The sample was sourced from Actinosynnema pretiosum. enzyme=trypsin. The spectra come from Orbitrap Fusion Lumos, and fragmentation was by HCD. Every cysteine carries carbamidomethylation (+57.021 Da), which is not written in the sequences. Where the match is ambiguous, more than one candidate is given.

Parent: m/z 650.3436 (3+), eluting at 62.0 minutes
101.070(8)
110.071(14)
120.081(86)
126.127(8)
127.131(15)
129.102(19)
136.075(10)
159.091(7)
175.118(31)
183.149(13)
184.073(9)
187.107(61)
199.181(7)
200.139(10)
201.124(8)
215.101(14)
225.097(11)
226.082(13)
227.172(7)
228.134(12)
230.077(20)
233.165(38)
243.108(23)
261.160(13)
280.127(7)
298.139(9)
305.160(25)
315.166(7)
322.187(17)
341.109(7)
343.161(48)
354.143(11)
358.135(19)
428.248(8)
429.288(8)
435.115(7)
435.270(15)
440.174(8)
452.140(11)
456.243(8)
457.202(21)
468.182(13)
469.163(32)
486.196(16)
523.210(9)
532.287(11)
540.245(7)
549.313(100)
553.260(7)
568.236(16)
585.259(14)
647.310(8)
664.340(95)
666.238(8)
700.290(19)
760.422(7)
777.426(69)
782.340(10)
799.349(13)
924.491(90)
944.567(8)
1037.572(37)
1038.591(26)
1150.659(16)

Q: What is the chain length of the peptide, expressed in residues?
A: A total of 16 residues.

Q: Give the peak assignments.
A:
  175.118 y1 +R
  322.187 y2 +F
  435.270 y3 +I
  549.313 y4 +N
  664.340 y5 +D
  777.426 y6 +I
  924.491 y7 +F
  1037.572 y8 +L
  1150.659 y9 +L
  215.101 b2 +DV
  343.161 b3 +Q
  457.202 b4 +N
  585.259 b5 +Q
  700.290 b6 +D
  799.349 b7 +V
  305.160 y2-17
  532.287 y4-17
  647.310 y5-17
  440.174 b4-17
  568.236 b5-17
  782.340 b7-17
  187.107 a2
  315.166 a3
  200.139 VQ-28 internal
  228.134 VQ internal
  230.077 DN internal
  233.165 LF-28 internal
  243.108 QN internal
  261.160 LF internal
  358.135 NQD internal
  456.243 QDVL internal
  486.196 QNQD internal
  101.070 imm. Q
  120.081 imm. F

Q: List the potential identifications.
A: DVQNQDVLLFIDNIFR - 0.99

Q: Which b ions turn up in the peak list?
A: b2, b3, b4, b5, b6 and b7.

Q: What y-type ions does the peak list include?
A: y1, y2, y3, y4, y5, y6, y7, y8 and y9.

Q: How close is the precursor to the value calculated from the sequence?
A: Since the calculated m/z is 650.3424, the error works out to +1.8 ppm.

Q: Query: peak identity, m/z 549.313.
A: What appears at m/z 549.313 is y4, namely the last 4 residues (NIFR), charge 1+.